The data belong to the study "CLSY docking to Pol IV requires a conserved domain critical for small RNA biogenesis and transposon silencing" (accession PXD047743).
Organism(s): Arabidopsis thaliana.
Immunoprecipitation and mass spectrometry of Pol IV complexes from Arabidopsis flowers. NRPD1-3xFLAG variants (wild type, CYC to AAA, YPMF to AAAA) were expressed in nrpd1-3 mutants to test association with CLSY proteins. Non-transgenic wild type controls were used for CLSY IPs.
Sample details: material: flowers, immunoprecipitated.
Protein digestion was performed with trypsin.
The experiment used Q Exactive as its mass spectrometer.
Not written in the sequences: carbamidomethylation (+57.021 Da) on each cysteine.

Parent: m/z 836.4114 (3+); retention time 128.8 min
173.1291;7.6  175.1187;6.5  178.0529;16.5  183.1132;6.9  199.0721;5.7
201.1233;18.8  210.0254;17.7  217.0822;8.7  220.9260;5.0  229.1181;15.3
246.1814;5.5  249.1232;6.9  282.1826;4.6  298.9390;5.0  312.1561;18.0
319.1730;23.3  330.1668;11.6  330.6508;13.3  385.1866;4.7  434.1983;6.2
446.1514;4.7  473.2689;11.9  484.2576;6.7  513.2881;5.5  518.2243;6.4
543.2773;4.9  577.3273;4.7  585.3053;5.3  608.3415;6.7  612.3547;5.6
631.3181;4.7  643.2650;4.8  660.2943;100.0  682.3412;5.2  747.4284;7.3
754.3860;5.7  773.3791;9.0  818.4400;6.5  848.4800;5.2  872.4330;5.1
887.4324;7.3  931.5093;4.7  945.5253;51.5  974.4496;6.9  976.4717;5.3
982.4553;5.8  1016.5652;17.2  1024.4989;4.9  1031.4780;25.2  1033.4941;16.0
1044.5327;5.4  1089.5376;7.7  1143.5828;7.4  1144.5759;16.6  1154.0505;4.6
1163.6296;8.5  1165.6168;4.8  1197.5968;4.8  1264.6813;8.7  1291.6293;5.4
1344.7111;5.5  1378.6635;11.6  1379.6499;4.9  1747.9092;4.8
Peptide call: LSELNDESIKSFLGSNIPEDGSR
Confidence in the match: 99%
Other contenders: n/a
Calculated monoisotopic mass: 2506.2187 Da; Precursor error: -2.5 ppm; Matched intensity: 48%; Bonds covered: 13 of 22
Labelled peaks: y1 at 175.1187, y3 at 319.1730, y4 at 434.1983, y6 at 660.2943, y6++ at 330.6508, y7 at 773.3791, y8 at 887.4324, y9 at 974.4496, y10 at 1031.4780, y12 at 1291.6293, y13 at 1378.6635, y20++ at 1089.5376, y21++ at 1154.0505, b2 at 201.1233, b3 at 330.1668, b12++ at 682.3412, y6-NH3 at 643.2650, b2-H2O at 183.1132, b3-H2O at 312.1561, a2 at 173.1291, int SE-H2O at 199.0721, int SE at 217.0822, int NDES at 446.1514
Probably co-isolated: VETGMIKPGMVVTFAPTGLTTEVK, charge 3, m/z 836.11; its peaks: b2 at 229.1181, y2 at 246.1814, b5 at 518.2243, y7 at 747.4284, y9 at 945.5253, y10 at 1016.5652, y11 at 1163.6296, y12 at 1264.6813